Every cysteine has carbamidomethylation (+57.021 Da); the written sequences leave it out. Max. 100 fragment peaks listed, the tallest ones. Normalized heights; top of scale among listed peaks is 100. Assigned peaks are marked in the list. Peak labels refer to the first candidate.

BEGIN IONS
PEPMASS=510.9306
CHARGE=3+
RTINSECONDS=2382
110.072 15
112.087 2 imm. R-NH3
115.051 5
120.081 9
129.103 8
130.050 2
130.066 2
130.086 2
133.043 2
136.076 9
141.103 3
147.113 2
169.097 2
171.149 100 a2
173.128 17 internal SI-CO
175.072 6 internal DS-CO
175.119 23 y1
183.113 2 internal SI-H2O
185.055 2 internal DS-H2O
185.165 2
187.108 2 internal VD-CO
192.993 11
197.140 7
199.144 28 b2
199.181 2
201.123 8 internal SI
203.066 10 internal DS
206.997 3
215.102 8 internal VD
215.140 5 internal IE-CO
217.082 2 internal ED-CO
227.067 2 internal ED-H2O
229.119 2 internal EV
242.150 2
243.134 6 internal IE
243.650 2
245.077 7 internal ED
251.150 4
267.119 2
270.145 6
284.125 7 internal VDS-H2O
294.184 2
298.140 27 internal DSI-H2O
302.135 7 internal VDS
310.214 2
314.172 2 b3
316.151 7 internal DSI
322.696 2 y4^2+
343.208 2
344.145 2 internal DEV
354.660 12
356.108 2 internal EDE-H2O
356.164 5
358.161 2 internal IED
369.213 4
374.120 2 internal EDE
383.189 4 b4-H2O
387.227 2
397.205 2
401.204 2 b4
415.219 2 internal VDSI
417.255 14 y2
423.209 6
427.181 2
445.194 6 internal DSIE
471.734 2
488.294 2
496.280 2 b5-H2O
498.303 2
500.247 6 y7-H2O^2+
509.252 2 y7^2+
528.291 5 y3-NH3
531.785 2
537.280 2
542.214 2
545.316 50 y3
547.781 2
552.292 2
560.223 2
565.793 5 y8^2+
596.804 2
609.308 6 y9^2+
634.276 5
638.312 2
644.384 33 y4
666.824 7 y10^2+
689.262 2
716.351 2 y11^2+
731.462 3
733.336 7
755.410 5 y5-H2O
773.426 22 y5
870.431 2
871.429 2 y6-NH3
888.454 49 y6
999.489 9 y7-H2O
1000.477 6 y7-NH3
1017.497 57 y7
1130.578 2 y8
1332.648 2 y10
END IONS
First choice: VVDSIEDEVQK[GG]R
Match confidence: high
Monoisotopic mass: 1529.7685 Da; Precursor mass error: +0.9 ppm; Explained intensity: 77%; Bond coverage: 11 of 11; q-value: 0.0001; Measured neutral mass: 1529.770 Da

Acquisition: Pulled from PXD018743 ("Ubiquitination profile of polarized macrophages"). organism=Mus musculus. Sample details: material: macrophages; treatment: lipopolysaccharide; extract: K-ε-GG ubiquitin remnant peptide enrichment. Peptides were produced with trypsin as the protease. Instrument: Q Exactive; fragmentation: HCD.